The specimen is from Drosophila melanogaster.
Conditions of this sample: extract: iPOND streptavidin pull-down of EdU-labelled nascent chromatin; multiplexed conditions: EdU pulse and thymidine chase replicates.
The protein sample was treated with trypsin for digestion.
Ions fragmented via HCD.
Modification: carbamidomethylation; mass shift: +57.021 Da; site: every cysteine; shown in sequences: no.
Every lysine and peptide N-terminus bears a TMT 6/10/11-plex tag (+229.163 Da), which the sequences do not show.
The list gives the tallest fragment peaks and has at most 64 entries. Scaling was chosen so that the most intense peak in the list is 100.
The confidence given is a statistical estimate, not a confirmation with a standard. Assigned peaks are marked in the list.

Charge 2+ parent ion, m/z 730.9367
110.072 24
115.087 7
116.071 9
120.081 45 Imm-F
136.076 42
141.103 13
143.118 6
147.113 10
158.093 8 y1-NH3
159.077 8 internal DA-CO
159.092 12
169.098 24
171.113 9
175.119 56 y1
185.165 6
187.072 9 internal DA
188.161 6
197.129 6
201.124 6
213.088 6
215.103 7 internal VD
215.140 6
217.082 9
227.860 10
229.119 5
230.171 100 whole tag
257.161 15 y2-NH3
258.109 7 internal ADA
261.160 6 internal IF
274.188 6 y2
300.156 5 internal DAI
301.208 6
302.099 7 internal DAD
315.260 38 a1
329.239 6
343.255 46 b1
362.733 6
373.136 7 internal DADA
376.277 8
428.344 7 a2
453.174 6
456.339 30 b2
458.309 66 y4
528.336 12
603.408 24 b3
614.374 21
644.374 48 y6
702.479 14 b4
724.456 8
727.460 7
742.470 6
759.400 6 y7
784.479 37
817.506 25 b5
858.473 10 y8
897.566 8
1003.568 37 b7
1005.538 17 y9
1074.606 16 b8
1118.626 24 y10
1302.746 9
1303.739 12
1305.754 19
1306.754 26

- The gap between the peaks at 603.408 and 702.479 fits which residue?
  Gap: 99.071 | Match: valine (V) | Residue mass: 99.068

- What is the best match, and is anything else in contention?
  1) IIFVDADAIVR (prob. 99%)

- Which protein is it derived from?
  UDP-glucose:glycoprotein glucosyltransferase (Uggt, Q09332), residues 1338 to 1348.

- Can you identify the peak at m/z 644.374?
  You are looking at y6 at m/z 644.374, which corresponds to the last 6 residues (ADAIVR), charge 1+.